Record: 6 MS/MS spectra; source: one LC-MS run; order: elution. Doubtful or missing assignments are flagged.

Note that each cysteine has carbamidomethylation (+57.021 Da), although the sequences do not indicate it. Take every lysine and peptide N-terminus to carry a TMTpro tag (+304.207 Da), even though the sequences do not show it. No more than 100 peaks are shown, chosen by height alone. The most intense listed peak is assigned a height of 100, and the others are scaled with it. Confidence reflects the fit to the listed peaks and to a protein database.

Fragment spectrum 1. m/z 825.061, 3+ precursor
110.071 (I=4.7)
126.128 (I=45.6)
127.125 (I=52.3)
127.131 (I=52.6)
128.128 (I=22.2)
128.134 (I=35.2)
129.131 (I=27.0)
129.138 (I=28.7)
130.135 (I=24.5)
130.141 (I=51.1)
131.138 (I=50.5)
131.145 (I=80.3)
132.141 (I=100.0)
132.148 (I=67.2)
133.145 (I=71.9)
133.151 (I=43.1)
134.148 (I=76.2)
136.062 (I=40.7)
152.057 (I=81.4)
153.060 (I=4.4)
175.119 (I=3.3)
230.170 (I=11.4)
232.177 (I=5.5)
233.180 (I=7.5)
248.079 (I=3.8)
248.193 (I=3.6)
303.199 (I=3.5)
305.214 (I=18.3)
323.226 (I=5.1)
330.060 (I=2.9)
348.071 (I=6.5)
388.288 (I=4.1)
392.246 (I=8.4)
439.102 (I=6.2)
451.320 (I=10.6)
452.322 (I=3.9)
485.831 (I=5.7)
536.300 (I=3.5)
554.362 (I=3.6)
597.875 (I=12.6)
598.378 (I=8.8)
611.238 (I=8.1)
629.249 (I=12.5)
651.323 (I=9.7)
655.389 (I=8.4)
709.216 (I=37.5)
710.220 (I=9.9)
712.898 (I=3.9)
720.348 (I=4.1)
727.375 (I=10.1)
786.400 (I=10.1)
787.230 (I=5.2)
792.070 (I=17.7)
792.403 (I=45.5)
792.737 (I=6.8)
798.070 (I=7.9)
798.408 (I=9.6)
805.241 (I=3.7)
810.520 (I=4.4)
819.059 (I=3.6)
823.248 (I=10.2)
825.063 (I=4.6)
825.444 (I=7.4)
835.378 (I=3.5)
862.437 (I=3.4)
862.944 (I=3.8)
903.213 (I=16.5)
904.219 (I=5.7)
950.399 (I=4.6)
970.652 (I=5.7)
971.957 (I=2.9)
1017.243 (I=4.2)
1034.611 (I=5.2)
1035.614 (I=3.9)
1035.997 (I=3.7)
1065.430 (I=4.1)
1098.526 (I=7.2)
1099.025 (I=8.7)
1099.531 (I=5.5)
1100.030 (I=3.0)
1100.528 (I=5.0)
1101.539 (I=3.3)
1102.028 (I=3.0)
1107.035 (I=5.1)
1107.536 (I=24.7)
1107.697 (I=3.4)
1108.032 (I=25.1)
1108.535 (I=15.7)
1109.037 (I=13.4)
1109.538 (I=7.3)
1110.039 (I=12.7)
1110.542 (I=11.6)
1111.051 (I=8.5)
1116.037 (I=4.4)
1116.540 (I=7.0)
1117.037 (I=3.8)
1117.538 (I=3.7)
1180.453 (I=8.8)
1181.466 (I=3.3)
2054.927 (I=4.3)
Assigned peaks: y1 +K = 451.320, y3 +SK = 970.652, y3^2 = 485.831, y4^2 +H = 554.362, y5^2 +S = 597.875, y6^2 +D = 655.389, y7^2 +D = 712.898, b1 +S = 392.246, b3 +GS = 536.300, b4 +D = 651.323, y10-H3PO4^2 = 862.437, b5-H3PO4 = 720.348, b6-H3PO4 = 835.378, b7-H3PO4 = 950.399, b8-H3PO4 = 1065.430, b9-H3PO4 = 1180.453, p-H3PO4^3 = 792.070, p-NH3^3 = 819.059, imm. H = 110.071, cleaved tag = 305.214, reporter ion = 126.128, reporter ion = 127.125, reporter ion = 127.131, reporter ion = 128.128, reporter ion = 128.134, reporter ion = 129.131, reporter ion = 129.138, reporter ion = 130.135, reporter ion = 130.141, reporter ion = 131.138, reporter ion = 131.145, reporter ion = 132.141, reporter ion = 132.148, reporter ion = 133.145, reporter ion = 133.151, reporter ion = 134.148, y1 isotope = 452.322, y5^2 isotope = 598.378, p-H3PO4^3 isotope = 792.403, p-H3PO4^3 2nd isotope = 792.737, y10-H3PO4^2 isotope = 862.944, b9-H3PO4 isotope = 1181.466
Candidate: SGSDS[Phospho]DDDDSHSKK picked at isotope +1, probability 99%
Intensity explained: 65% | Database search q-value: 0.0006 | From protein: Pre-mRNA-processing factor 40 homolog A (PRPF40A, O75400) | Neutral mass: 2472.161 Da (M+1 peak) | Order not fixed by the main ion series: G2-S3, S5-D7, S12-K13

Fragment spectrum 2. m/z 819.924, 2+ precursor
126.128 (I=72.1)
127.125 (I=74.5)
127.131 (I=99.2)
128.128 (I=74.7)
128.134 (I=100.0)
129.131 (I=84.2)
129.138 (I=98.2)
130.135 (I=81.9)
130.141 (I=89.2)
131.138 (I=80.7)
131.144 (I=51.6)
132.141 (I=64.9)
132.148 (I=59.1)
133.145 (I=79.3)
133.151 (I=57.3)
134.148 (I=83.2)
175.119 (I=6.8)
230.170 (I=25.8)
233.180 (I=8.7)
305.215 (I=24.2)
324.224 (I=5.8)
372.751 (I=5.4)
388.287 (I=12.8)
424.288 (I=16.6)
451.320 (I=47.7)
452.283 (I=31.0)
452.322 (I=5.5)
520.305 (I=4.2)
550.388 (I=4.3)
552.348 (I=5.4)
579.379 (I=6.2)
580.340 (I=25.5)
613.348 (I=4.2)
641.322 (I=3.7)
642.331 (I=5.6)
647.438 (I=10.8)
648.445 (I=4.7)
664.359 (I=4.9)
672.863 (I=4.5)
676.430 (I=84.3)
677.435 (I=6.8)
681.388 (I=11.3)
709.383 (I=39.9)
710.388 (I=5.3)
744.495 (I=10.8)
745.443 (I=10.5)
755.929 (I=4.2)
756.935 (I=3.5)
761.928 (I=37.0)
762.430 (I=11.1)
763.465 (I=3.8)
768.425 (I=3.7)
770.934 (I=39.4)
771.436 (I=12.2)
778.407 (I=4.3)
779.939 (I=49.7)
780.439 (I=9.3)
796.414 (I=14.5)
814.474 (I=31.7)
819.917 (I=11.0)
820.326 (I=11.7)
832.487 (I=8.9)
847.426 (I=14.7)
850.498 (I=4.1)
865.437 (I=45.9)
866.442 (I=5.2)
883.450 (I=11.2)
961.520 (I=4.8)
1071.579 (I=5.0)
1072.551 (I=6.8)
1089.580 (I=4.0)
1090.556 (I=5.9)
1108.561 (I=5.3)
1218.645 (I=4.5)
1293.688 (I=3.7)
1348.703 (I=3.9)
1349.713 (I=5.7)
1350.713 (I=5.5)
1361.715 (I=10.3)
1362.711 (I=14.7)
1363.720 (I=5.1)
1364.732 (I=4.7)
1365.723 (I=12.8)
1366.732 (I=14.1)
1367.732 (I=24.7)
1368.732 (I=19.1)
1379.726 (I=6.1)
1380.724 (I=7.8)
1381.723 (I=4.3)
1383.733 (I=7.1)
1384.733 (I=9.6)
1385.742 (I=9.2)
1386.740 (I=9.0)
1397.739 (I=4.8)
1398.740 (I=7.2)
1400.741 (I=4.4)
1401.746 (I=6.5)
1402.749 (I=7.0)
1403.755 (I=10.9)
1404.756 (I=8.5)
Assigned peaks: y1 +K = 451.320, y2 +Q = 579.379, y3 +P = 676.430, b1 +F = 452.283, b2 +Q = 580.340, b3 +E = 709.383, b4 +S = 796.414, y5-H3PO4 = 832.487, y6-H3PO4 = 961.520, y7-H3PO4 = 1089.580, b4-H2O = 778.407, b5-H3PO4 = 865.437, b7-H3PO4 = 1090.556, a1 = 424.288, a2 = 552.348, a3 = 681.388, a4 = 768.425, p-H3PO4^2 = 770.934, p^2 = 819.917, cleaved tag = 305.215, reporter ion = 126.128, reporter ion = 127.125, reporter ion = 127.131, reporter ion = 128.128, reporter ion = 128.134, reporter ion = 129.131, reporter ion = 129.138, reporter ion = 130.135, reporter ion = 130.141, reporter ion = 131.138, reporter ion = 131.144, reporter ion = 132.141, reporter ion = 132.148, reporter ion = 133.145, reporter ion = 133.151, reporter ion = 134.148, y1 isotope = 452.322, y3 isotope = 677.435, b3 isotope = 710.388, p-H3PO4^2 isotope = 771.436, b5-H3PO4 isotope = 866.442
Candidate: FQESS[Phospho]PQK, probability 95%
Intensity explained: 75% | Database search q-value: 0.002 | From protein: Microtubule-associated protein 1A (MAP1A, P78559) | Neutral mass: 1637.833 Da | Order not fixed by the main ion series: none

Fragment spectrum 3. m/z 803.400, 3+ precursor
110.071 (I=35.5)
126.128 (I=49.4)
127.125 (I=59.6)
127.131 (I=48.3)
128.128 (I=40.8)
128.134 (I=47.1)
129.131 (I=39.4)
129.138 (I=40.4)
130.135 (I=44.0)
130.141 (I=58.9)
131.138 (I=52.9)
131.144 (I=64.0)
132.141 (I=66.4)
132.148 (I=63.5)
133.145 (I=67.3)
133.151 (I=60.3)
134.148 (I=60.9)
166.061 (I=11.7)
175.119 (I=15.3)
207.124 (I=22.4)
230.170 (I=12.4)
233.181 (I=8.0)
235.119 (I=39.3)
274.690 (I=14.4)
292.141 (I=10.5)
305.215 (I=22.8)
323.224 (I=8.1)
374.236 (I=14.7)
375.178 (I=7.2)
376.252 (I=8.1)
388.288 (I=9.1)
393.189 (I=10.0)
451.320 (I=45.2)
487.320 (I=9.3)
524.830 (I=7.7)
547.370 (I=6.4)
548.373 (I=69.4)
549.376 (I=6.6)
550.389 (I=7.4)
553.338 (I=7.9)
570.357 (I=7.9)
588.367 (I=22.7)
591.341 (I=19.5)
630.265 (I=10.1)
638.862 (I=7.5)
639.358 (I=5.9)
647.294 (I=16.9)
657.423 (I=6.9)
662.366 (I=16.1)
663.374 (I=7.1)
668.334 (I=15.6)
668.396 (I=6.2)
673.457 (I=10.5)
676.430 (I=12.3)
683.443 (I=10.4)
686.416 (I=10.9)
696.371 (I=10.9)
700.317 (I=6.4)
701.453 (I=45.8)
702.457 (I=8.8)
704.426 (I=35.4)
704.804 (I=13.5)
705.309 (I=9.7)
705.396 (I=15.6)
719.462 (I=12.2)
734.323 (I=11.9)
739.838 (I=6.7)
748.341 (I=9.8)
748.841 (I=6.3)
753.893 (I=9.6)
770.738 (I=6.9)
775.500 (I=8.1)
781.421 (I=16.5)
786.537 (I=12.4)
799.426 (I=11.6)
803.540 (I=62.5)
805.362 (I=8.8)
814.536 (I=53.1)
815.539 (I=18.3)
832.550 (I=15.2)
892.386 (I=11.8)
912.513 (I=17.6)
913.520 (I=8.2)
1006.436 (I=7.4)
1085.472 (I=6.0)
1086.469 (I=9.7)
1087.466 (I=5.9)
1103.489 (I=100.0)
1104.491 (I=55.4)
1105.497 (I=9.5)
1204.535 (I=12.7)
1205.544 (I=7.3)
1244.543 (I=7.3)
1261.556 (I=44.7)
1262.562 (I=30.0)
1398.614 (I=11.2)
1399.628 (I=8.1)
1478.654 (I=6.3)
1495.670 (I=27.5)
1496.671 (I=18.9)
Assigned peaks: y1 +R = 175.119, y5 = 647.294, y6 +S = 734.323, y7 +A = 805.362, y8 +S = 892.386, y9 +N = 1006.436, y10 +P = 1103.489, y11 +T = 1204.535, y12 +G = 1261.556, y13 +H = 1398.614, y14 +P = 1495.670, y14^2 = 748.341, b4 = 799.426, b5 +L = 912.513, y5-NH3 = 630.265, y10-H2O = 1085.472, y10-NH3 = 1086.469, y12-NH3 = 1244.543, y14-NH3 = 1478.654, b2-H3PO4 = 487.320, b3-H3PO4 = 588.367, b3-H2O = 668.334, b4-H3PO4 = 701.453, b4-H2O = 781.421, b5-H3PO4 = 814.536, b7-H3PO4^2 = 524.830, b8-H3PO4^2 = 553.338, int. PH-CO = 207.124, int. PH = 235.119, int. PHG = 292.141, int. PHGT = 393.189, imm. H = 110.071, cleaved tag = 305.215, reporter ion = 126.128, reporter ion = 127.125, reporter ion = 127.131, reporter ion = 128.128, reporter ion = 128.134, reporter ion = 129.131, reporter ion = 129.138, reporter ion = 130.135, reporter ion = 130.141, reporter ion = 131.138, reporter ion = 131.144, reporter ion = 132.141, reporter ion = 132.148, reporter ion = 133.145, reporter ion = 133.151, reporter ion = 134.148, b4-H3PO4 isotope = 702.457, y14^2 isotope = 748.841, b5-H3PO4 isotope = 815.539, b5 isotope = 913.520, y10-NH3 isotope = 1087.466, y10 isotope = 1104.491, y10 2nd isotope = 1105.497, y11 isotope = 1205.544, y12 isotope = 1262.562, y13 isotope = 1399.628, y14 isotope = 1496.671
Candidate: S[Phospho]LTLLPHGTPNSASPCSQR picked at isotope +1, probability 98%
Intensity explained: 75% | From protein: Oxysterol-binding protein-related protein 10 (OSBPL10, Q9BXB5) | Neutral mass: 2407.178 Da (M+1 peak) | Order not fixed by the main ion series: S1-L4, P15-Q18

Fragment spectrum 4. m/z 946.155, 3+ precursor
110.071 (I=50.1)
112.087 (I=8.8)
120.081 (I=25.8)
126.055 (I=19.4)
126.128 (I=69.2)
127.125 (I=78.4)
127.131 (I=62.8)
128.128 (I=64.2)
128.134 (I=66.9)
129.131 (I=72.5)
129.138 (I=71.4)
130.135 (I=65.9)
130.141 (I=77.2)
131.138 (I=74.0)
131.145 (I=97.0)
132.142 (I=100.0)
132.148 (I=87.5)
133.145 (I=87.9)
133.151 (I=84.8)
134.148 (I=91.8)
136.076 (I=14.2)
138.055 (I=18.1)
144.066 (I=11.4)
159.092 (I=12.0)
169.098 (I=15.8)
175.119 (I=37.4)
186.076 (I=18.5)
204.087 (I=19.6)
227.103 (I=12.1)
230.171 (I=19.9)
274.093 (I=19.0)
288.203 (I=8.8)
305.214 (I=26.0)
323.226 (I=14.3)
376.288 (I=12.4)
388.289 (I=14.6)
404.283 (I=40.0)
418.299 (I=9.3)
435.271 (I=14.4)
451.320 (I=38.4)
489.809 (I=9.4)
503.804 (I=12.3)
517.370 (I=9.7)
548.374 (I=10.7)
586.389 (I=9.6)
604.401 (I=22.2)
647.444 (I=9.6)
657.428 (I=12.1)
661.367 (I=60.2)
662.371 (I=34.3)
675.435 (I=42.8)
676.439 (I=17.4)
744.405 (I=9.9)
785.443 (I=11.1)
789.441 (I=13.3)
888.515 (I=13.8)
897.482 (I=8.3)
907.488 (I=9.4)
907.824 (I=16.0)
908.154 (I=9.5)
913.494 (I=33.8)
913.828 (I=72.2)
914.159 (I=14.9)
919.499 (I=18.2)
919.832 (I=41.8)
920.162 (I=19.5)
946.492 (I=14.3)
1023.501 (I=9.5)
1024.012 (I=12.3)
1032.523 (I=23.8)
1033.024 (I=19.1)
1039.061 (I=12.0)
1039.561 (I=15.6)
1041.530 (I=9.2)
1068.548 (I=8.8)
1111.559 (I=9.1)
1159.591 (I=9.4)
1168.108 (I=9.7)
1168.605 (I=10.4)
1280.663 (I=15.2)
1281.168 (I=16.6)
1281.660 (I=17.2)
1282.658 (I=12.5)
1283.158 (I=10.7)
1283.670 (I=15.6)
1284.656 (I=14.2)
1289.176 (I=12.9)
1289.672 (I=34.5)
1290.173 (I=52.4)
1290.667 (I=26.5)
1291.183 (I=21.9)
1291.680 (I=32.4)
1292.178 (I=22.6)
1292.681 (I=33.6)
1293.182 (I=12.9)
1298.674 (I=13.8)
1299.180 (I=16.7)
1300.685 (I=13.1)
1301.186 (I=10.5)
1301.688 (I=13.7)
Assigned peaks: y1 +R = 175.119, y2 +L = 288.203, y3 +F = 435.271, y5 +PE = 661.367, b1 +V = 404.283, b2 +L = 517.370, b3 +S = 604.401, b4 +A = 675.435, b7^2 +PPH = 503.804, y6-H3PO4 = 744.405, y11-H3PO4 = 1300.685, b3-H2O = 586.389, b4-H2O = 657.428, b16-H3PO4^2 = 1039.061, a1 = 376.288, a4 = 647.444, imm. H = 110.071, imm. R-NH3 = 112.087, imm. F = 120.081, cleaved tag = 305.214, reporter ion = 126.128, reporter ion = 127.125, reporter ion = 127.131, reporter ion = 128.128, reporter ion = 128.134, reporter ion = 129.131, reporter ion = 129.138, reporter ion = 130.135, reporter ion = 130.141, reporter ion = 131.138, reporter ion = 131.145, reporter ion = 132.142, reporter ion = 132.148, reporter ion = 133.145, reporter ion = 133.151, reporter ion = 134.148, y5 isotope = 662.371, b4 isotope = 676.439, b16-H3PO4^2 isotope = 1039.561, y11-H3PO4 isotope = 1301.688
Candidate: VLSAPPHFHFGQTNRT[Phospho]PEFLR picked at isotope +1, probability 95%
Intensity explained: 62% | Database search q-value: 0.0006 | From protein: Elongation factor 1-gamma (EEF1G, P26641) | Neutral mass: 2835.443 Da (M+1 peak) | Order not fixed by the main ion series: P5-H7, F8-T16, P17-E18

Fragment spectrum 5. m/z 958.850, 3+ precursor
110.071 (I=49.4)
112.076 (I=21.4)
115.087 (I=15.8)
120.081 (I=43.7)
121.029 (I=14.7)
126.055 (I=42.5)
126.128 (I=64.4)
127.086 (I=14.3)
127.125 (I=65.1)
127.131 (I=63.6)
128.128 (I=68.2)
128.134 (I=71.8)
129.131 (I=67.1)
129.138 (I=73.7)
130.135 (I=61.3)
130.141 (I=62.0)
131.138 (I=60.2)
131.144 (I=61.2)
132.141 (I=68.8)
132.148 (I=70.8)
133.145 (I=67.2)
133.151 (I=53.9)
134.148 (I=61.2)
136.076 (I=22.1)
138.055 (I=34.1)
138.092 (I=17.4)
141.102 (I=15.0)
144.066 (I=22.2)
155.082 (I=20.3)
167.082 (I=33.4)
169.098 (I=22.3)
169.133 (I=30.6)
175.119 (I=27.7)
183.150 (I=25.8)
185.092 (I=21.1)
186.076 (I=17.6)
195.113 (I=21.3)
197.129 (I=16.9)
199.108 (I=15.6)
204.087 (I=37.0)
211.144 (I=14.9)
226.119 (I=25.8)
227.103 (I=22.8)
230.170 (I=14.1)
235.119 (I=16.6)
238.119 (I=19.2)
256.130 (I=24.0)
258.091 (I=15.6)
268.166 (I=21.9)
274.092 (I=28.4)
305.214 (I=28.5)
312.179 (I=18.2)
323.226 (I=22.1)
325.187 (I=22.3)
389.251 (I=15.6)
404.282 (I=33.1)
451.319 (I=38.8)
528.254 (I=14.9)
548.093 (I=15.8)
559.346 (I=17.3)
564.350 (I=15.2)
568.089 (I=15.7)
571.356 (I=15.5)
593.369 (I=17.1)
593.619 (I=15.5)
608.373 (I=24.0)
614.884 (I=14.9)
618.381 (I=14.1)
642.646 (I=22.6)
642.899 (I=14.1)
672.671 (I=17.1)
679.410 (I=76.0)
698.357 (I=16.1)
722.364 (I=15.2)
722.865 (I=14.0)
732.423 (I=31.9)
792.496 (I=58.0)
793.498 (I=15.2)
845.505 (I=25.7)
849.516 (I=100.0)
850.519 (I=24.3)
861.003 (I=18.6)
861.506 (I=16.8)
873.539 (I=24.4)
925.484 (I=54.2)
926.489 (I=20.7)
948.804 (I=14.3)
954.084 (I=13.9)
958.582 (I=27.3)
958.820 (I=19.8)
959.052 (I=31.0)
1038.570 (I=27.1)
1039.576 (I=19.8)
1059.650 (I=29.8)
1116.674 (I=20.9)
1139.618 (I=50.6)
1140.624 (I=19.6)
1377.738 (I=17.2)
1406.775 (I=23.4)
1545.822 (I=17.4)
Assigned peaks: y1 +R = 175.119, y2 +H = 312.179, y4 +SE = 528.254, y6 +AV = 698.357, y9 +GGL = 925.484, y10 +L = 1038.570, y11 +T = 1139.618, y14 +PGL = 1406.775, b1 +V = 404.282, b3 +FG = 608.373, b4 +A = 679.410, b5 +L = 792.496, b6 +G = 849.516, b8 +PI = 1059.650, b9 +G = 1116.674, int. LGP = 268.166, int. GPIG = 325.187, imm. H = 110.071, imm. F = 120.081, cleaved tag = 305.214, reporter ion = 126.128, reporter ion = 127.125, reporter ion = 127.131, reporter ion = 128.128, reporter ion = 128.134, reporter ion = 129.131, reporter ion = 129.138, reporter ion = 130.135, reporter ion = 130.141, reporter ion = 131.138, reporter ion = 131.144, reporter ion = 132.141, reporter ion = 132.148, reporter ion = 133.145, reporter ion = 133.151, reporter ion = 134.148, b5 isotope = 793.498, b6 isotope = 850.519, y9 isotope = 926.489, y10 isotope = 1039.576, y11 isotope = 1140.624
Candidate: VFGALGPIGPSS[Phospho]PGLTLGGLAVSEHR picked at isotope +1, probability 80%; or VFGALGPIGPS[Phospho]SPGLTLGGLAVSEHR picked at isotope +1, probability 15%
Localization is not certain.
From protein: Prostate tumor-overexpressed gene 1 protein (PTOV1, Q86YD1) | Neutral mass: 2873.528 Da (M+1 peak)

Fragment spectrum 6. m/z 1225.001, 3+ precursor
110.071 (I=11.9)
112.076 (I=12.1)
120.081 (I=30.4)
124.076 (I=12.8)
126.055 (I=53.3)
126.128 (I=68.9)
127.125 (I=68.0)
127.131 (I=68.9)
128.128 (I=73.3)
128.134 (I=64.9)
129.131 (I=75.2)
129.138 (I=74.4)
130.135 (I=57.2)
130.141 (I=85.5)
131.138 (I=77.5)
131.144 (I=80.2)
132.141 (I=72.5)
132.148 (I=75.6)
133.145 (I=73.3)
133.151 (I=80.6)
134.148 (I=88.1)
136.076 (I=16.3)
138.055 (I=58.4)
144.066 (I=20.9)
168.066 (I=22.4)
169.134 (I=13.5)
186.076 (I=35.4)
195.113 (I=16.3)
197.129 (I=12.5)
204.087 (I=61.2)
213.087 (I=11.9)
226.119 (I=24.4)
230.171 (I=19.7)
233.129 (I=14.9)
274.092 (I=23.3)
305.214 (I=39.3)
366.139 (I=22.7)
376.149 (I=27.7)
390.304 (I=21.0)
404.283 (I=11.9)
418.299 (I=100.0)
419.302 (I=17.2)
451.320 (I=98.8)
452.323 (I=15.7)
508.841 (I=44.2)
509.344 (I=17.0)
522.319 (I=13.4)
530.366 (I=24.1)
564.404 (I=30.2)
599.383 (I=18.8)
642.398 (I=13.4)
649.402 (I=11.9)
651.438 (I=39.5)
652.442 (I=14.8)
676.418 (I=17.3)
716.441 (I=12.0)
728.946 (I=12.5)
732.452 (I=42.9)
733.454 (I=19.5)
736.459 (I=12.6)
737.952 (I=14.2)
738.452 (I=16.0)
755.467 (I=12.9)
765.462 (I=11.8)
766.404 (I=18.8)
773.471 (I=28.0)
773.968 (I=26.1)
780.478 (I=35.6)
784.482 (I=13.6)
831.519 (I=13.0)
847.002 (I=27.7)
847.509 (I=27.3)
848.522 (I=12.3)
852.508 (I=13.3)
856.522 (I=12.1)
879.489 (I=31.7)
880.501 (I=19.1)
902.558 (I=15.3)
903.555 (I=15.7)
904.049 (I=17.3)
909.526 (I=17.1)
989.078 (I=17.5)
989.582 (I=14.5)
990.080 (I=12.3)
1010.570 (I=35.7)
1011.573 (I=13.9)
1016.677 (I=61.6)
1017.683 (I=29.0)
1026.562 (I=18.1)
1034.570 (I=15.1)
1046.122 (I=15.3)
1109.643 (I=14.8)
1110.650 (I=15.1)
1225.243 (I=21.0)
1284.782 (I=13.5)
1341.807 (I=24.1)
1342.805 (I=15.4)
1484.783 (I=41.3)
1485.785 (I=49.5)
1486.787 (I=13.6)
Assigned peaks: y1 +K = 451.320, y2 +I = 564.404, y3 +S = 651.438, y4 +E = 780.478, y5 +E = 909.526, y6 +T = 1010.570, y7 +V = 1109.643, y10 +PYD = 1484.783, b1 +L = 418.299, b4-H3PO4 = 1016.677, b4-H3PO4^2 = 508.841, b8-H3PO4^2 = 737.952, b9-H3PO4^2 = 773.471, b10-H3PO4^2 = 847.002, b13-H3PO4^2 = 989.078, a1 = 390.304, int. PYD = 376.149, imm. F = 120.081, imm. Y = 136.076, cleaved tag = 305.214, reporter ion = 126.128, reporter ion = 127.125, reporter ion = 127.131, reporter ion = 128.128, reporter ion = 128.134, reporter ion = 129.131, reporter ion = 129.138, reporter ion = 130.135, reporter ion = 130.141, reporter ion = 131.138, reporter ion = 131.144, reporter ion = 132.141, reporter ion = 132.148, reporter ion = 133.145, reporter ion = 133.151, reporter ion = 134.148, b1 isotope = 419.302, y1 isotope = 452.323, b4-H3PO4^2 isotope = 509.344, y3 isotope = 652.442, b8-H3PO4^2 isotope = 738.452, b9-H3PO4^2 isotope = 773.968, b10-H3PO4^2 isotope = 847.509, b13-H3PO4^2 isotope = 989.582, b13-H3PO4^2 2nd isotope = 990.080, y6 isotope = 1011.573, b4-H3PO4 isotope = 1017.683, y7 isotope = 1110.650, y10 isotope = 1485.785, y10 2nd isotope = 1486.787
Candidate: LPKS[Phospho]PPYTAFLGNLPYDVTEESIK picked at isotope +1, probability 95%
Intensity explained: 69% | From protein: Eukaryotic translation initiation factor 4B (EIF4B, P23588) | Neutral mass: 3671.981 Da (M+1 peak) | Order not fixed by the main ion series: P2-L14, P15-D17

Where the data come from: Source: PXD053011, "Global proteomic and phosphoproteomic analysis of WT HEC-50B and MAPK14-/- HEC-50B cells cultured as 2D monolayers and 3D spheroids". Sample organism: Homo sapiens. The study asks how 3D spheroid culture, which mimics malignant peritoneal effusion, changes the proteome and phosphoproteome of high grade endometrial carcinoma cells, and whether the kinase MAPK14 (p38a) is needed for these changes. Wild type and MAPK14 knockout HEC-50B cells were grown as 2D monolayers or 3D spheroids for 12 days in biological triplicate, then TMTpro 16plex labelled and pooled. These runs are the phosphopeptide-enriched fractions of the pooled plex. Experimental condition: strain: HEC-50B; material: cells; time: 12 days culture; extract: phosphopeptides (Fe-NTA enrichment); mixed conditions: wild type and MAPK14 knockout, 2D monolayer and 3D spheroid; fraction: 1. The digesting enzyme was trypsin. Instrument: Orbitrap Exploris 480 (fragmentation by HCD).